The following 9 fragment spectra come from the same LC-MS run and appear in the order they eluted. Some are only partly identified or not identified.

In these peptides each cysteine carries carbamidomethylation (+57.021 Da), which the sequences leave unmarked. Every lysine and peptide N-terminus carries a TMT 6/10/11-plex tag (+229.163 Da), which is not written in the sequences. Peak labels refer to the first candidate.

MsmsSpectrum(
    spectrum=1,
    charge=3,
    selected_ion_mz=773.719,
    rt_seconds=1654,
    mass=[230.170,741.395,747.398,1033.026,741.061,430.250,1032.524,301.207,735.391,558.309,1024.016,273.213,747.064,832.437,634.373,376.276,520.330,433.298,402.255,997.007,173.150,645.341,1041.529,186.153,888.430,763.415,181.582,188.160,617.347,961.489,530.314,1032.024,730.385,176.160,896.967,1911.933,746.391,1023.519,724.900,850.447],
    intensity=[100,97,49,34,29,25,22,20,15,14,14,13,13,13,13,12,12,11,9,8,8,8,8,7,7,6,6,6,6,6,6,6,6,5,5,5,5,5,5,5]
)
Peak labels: {"376.276": "y1", "433.298": "y2", "520.330": "y3", "634.373": "y4", "763.415": "y5", "850.447": "y6", "301.207": "b1", "430.250": "b2", "558.309": "b3", "645.341": "b4", "888.430": "b6", "617.347": "y4-17", "746.391": "y5-17", "832.437": "y6-18", "273.213": "a1", "402.255": "a2", "530.314": "a3", "741.061": "precursor-98^3", "230.170": "whole tag"}
Peptide: AEQSENS[+79.9663]GKSENSGK 0.90; or AEQSENSGKS[+79.9663]ENSGK 0.05
The fragments leave the site open.
Monoisotopic mass: 2318.1360 Da
Cleavages seen: 11 of 14
Protein's organism: Plasmodium falciparum
Precursor neutral mass: 2318.135 Da

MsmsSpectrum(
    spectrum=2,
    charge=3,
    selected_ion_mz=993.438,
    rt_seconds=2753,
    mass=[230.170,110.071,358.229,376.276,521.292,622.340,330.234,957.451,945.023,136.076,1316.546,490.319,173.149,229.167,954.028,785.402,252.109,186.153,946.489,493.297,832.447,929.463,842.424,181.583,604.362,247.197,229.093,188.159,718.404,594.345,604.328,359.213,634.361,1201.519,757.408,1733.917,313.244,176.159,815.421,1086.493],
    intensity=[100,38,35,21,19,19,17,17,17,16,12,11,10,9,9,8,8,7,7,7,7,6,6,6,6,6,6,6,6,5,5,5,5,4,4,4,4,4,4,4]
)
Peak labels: {"376.276": "y1", "490.319": "y2", "604.362": "y3", "718.404": "y4", "832.447": "y5", "946.489": "y6", "358.229": "b1", "521.292": "b2", "622.340": "b3", "785.402": "b4", "842.424": "b5", "957.451": "b6", "1086.493": "b7", "1201.519": "b8", "1316.546": "b9", "815.421": "y5-17", "929.463": "y6-17", "604.328": "b3-18", "330.234": "a1", "493.297": "a2", "594.345": "a3", "757.408": "a4", "229.093": "int(NN)", "252.109": "int(HN)", "110.071": "Imm-H", "136.076": "Imm-Y", "230.170": "whole tag"}
Peptide: QYTYGDEDDMNNGYHNNNNNK 0.99
Monoisotopic mass: 2977.2939 Da
Cleavages seen: 15 of 20
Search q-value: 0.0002
Protein's organism: Plasmodium falciparum
Precursor neutral mass: 2977.292 Da

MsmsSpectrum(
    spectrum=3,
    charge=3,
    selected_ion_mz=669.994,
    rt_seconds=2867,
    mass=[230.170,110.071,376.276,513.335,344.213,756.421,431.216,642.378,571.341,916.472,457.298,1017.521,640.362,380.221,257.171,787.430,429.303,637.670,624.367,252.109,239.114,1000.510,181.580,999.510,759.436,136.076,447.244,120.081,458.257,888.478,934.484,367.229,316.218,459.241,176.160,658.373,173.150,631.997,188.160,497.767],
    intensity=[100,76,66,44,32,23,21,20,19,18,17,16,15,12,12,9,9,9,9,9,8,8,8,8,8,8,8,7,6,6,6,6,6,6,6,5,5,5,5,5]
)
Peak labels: {"376.276": "y1", "513.335": "y2", "257.171": "y2^2", "642.378": "y3", "756.421": "y4", "447.244": "y5^2", "497.767": "y6^2", "344.213": "b1", "457.298": "b2", "571.341": "b3", "624.367": "y3-18", "640.362": "b4-98", "787.430": "b5-98", "916.472": "b6-98", "1017.521": "b7-98", "316.218": "a1", "429.303": "a2", "239.114": "int(TH)", "252.109": "int(HN)", "110.071": "Imm-H", "120.081": "Imm-F", "230.170": "whole tag"}
Peptide: NINS[+79.9663]FETHNEHK 0.75; or NINSFET[+79.9663]HNEHK 0.25
The fragments leave the site open.
Protein's organism: Plasmodium falciparum
Precursor neutral mass: 2006.960 Da

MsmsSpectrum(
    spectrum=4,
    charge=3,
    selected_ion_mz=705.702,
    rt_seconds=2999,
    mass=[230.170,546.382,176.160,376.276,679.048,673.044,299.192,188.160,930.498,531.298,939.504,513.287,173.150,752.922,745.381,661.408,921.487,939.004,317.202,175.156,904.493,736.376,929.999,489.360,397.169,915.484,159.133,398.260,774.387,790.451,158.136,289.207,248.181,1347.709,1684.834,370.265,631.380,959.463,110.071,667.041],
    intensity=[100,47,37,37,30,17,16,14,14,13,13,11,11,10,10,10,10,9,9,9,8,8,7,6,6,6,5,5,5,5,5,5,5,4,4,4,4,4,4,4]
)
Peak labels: {"376.276": "y1", "489.360": "y2", "546.382": "y3", "661.408": "y4", "790.451": "y5", "904.493": "y6", "631.380": "y7^2", "752.922": "y9^2", "397.169": "b1", "398.260": "b2-98", "513.287": "b3-98", "736.376": "b9-98^2", "673.044": "precursor-98^3", "230.170": "whole tag"}
Peptide: S[+79.9663]VDNEKNEDGIK 0.99
Monoisotopic mass: 2114.0865 Da
Cleavages seen: 9 of 11
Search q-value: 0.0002
Protein's organism: Plasmodium falciparum
Precursor neutral mass: 2114.084 Da

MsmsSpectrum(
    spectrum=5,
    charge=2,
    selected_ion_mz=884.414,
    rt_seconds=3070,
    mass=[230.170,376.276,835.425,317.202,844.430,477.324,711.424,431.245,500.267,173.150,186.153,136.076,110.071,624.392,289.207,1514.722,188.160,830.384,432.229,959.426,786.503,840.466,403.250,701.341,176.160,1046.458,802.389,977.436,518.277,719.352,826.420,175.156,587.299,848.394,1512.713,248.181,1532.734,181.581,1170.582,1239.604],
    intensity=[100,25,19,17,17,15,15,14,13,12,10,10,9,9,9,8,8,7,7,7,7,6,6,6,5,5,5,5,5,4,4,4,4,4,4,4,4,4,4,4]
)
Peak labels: {"376.276": "y1", "477.324": "y2", "624.392": "y3", "711.424": "y4", "840.466": "y5", "317.202": "b1", "431.245": "b2", "518.277": "b3", "1239.604": "y9-98", "500.267": "b3-18", "587.299": "b4-98", "701.341": "b5-98", "830.384": "b6-98", "959.426": "b7-98", "1046.458": "b8-98", "289.207": "a1", "403.250": "a2", "835.425": "precursor-98^2", "230.170": "whole tag"}
Peptide: SNSS[+79.9663]NEESFTK 0.70; or SNS[+79.9663]SNEESFTK 0.20; or SNSSNEES[+79.9663]FTK 0.05
The fragments leave the site open.
Protein's organism: Plasmodium falciparum
Precursor neutral mass: 1766.813 Da

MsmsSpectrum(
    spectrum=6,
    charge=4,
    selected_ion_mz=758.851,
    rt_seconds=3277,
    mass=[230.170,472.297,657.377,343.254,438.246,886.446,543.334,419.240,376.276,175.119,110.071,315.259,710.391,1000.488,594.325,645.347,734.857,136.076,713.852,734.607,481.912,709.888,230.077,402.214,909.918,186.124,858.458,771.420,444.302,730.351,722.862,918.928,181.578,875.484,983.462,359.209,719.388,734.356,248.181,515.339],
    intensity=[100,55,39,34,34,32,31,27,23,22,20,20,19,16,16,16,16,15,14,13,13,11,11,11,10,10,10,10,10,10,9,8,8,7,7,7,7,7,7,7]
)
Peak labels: {"175.119": "y1", "419.240": "y3", "875.484": "y7", "438.246": "y7^2", "343.254": "b1", "472.297": "b2", "543.334": "b3", "657.377": "b4", "771.420": "b5", "886.446": "b6", "1000.488": "b7", "402.214": "y3-17", "645.347": "y5-17", "858.458": "y7-17", "983.462": "b7-17", "315.259": "a1", "444.302": "a2", "515.339": "a3", "734.356": "precursor-98^4", "230.077": "int(ND)", "136.076": "Imm-Y", "230.170": "whole tag", "734.607": "precursor-98^4 M+1", "734.857": "precursor-98^4 M+2"}
Peptide: IEANNDNVNYDNRS[+79.9663]NDNVSRPFR 0.65; or IEANNDNVNY[+79.9663]DNRSNDNVSRPFR 0.20
The fragments leave the site open.
Protein's organism: Plasmodium falciparum
Precursor neutral mass: 3031.375 Da

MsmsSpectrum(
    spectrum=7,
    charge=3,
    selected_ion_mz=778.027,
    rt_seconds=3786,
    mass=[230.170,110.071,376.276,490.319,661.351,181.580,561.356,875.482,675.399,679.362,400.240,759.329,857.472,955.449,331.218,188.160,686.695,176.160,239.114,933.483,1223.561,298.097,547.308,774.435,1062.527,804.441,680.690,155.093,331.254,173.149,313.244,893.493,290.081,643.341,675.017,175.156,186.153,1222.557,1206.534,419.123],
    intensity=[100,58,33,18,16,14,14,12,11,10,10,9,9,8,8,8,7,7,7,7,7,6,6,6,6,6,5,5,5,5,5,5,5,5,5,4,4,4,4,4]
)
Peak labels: {"376.276": "y1", "490.319": "y2", "561.356": "y3", "675.399": "y4", "804.441": "y5", "933.483": "y6", "1062.527": "y7", "1222.557": "y8", "331.218": "b1", "759.329": "b4", "400.240": "b2-98", "547.308": "b3-98", "661.351": "b4-98", "774.435": "b5-98", "875.482": "b6-98", "955.449": "b6-18", "239.114": "int(TH)", "290.081": "int(CE)", "298.097": "int(HC)", "419.123": "int(CEE)", "110.071": "Imm-H", "230.170": "whole tag"}
Peptide: TS[+79.9663]FNITHCEEENANK 0.98
Monoisotopic mass: 2331.0608 Da
Cleavages seen: 10 of 14
Protein's organism: Plasmodium falciparum
Precursor neutral mass: 2331.059 Da

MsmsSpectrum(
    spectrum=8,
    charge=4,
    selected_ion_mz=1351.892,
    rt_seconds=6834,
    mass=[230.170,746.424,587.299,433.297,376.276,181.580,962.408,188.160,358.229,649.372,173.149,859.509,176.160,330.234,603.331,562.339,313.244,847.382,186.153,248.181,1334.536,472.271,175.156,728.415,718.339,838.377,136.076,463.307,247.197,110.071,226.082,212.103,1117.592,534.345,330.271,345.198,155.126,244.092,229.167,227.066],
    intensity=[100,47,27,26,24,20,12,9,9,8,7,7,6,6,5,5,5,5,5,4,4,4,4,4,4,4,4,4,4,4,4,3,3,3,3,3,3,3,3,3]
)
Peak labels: {"376.276": "y1", "433.297": "y2", "562.339": "y3", "649.372": "y4", "746.424": "y5", "859.509": "y6", "1117.592": "y8", "358.229": "b1", "472.271": "b2", "587.299": "b3", "718.339": "b4", "847.382": "b5", "962.408": "b6", "1334.536": "b9", "728.415": "y5-18", "330.234": "a1", "244.092": "int(DQ)", "136.076": "Imm-Y", "230.170": "whole tag"}
Peptide: QNDMEDQEDNEEYKFEEENKEDLLDVQQDEELPSEGK 0.90
Monoisotopic mass: 5403.5395 Da
Cleavages seen: 14 of 36
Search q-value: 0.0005
Protein's organism: Plasmodium falciparum
Precursor neutral mass: 5403.539 Da

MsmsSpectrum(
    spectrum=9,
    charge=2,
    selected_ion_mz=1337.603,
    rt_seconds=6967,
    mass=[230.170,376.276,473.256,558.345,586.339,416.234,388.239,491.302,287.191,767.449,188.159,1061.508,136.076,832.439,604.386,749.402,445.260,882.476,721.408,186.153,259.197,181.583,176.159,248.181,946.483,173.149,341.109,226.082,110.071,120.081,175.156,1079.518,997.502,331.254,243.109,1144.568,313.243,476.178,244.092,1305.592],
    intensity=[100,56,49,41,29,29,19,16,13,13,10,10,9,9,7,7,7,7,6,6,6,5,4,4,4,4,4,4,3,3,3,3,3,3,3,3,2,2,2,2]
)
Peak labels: {"376.276": "y1", "491.302": "y2", "604.386": "y3", "767.449": "y4", "882.476": "y5", "997.502": "y6", "1144.568": "y7", "287.191": "b1", "416.234": "b2", "473.256": "b3", "586.339": "b4", "749.402": "b5", "832.439": "b6-98", "946.483": "b7-98", "1061.508": "b8-98", "259.197": "a1", "388.239": "a2", "445.260": "a3", "558.345": "a4", "721.408": "a5", "226.082": "int(EN-18)", "243.109": "int(NQ)", "244.092": "int(EN)", "120.081": "Imm-F", "136.076": "Imm-Y", "230.170": "whole tag"}
Peptide: GEGIYT[+79.9663]NDENQFDDYIDK 0.99
Monoisotopic mass: 2673.1889 Da
Cleavages seen: 12 of 17
Protein's organism: Plasmodium falciparum
Precursor neutral mass: 2673.191 Da

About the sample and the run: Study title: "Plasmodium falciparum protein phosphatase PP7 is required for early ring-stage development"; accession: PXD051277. The material is from Plasmodium falciparum 3D7. The sample: strain: 3D7 DiCre PP7-HA:loxP; material: schizonts (saponin-lysed parasite pellet); medium: RPMI 1640 with Albumax II in human erythrocytes; extract: SMOAC phosphopeptide enrichment, basic reversed-phase fractionation; tmt channels: vehicle (DMSO) vs rapamycin-induced PP7 disruption, 5 each; fraction: fraction 4. Proteins were cut into peptides with trypsin. Acquisition details: instrument Orbitrap Eclipse, fragmentation HCD.